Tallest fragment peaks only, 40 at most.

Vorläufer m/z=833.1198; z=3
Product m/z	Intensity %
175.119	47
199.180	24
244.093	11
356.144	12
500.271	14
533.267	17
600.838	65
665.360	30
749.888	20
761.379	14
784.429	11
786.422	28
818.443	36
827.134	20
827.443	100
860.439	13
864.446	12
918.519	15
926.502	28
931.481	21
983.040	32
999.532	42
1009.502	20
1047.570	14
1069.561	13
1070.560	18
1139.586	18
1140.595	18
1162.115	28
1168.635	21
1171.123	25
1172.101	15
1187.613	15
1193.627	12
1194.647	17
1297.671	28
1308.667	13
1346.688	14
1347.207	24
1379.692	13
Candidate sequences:
#1 RNTLLQAELEELRAVVEQTER, 99%
Monoisotopic mass: 2496.3296 Da | Observed mass: 2496.338 Da | Stretches of unproven order: N2-E8, L9-E10, L12-R13, Q18-E20
Ions assigned: 827.443 = parent-NH3+++, 600.838 = y10++, 175.119 = y1, 983.040 = b17++, 665.360 = y11++, 1297.671 = b11, 786.422 = y13++, 1162.115 = b20++, 926.502 = b8, 1171.123 = y20++, 1168.635 = b10, 931.481 = y8, 1070.560 = y9-NH3, 533.267 = y4, 918.519 = b16++, 761.379 = y6, 860.439 = y7

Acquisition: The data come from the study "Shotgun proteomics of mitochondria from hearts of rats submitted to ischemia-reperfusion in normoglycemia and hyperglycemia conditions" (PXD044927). Biological source: Rattus norvegicus. Conditions of this sample: material: cardiac mitochondria; treatment: ex vivo ischemia-reperfusion; medium: hyperglycemic Krebs-Henseleit buffer. Protease: trypsin. The measurements were made on Q Exactive HF.